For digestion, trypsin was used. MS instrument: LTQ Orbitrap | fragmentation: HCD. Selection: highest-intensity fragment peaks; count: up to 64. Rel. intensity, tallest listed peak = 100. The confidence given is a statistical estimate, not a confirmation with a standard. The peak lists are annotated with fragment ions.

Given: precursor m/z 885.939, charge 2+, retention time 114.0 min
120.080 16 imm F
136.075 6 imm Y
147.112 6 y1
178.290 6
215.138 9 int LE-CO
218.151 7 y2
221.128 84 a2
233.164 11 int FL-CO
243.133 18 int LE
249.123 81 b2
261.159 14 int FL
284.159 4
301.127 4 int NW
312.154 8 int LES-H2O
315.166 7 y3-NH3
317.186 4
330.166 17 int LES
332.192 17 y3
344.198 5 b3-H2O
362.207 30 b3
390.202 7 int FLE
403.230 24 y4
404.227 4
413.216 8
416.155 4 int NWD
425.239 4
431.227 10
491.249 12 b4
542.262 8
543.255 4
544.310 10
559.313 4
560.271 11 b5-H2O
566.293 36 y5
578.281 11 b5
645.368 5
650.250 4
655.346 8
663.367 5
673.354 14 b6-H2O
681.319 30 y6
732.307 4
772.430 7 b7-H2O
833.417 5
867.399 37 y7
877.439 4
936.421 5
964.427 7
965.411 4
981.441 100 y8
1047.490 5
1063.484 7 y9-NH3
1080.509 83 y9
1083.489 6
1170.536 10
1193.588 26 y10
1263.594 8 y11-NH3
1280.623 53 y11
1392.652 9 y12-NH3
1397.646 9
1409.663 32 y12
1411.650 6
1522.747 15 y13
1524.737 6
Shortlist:
1. TFLESLVNWDYANAK (near certain)
Modifications: none; Calculated mass: 1769.8625 Da; Explained intensity: 84%; Bond coverage: 13 of 14